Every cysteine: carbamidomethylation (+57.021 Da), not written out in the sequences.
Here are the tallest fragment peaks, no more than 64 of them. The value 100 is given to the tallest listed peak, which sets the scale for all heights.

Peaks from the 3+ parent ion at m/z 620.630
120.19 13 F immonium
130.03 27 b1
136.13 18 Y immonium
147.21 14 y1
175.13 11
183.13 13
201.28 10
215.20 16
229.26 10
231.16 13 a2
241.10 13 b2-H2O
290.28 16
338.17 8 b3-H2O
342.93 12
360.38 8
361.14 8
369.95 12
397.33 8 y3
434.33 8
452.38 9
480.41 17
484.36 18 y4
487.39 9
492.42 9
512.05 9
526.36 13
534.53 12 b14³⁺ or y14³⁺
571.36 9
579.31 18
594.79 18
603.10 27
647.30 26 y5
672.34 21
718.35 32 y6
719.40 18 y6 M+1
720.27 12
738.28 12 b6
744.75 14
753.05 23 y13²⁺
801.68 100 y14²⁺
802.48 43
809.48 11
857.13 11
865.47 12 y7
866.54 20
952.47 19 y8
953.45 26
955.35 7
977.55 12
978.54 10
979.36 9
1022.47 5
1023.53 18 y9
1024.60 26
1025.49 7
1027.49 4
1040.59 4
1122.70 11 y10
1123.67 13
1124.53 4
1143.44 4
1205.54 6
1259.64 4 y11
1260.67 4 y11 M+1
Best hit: (+27.99)-TEPNMHVASFAYSHIK
How sure: 50%
Could also be: T(+27.99)EPNMHVASFAYSHIK, 40%
The peaks do not settle the modification site.
Measured neutral mass: 1858.868 Da

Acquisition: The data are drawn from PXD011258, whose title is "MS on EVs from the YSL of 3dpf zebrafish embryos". Taxonomy: Danio rerio. Embryos dissociated with collagenase I; exosomes isolated from supernatant by ultracentrifugation; GFP-trap enrichment; nanoLC C18 100 min gradient on Orbitrap Fusion, HCD with ion trap MS2. The sample: material: extracellular vesicles. Proteolytic enzyme: trypsin. Instrument used: LTQ Orbitrap. Fragmentation used: HCD. The fragment scans are low resolution (about ±0.5 m/z).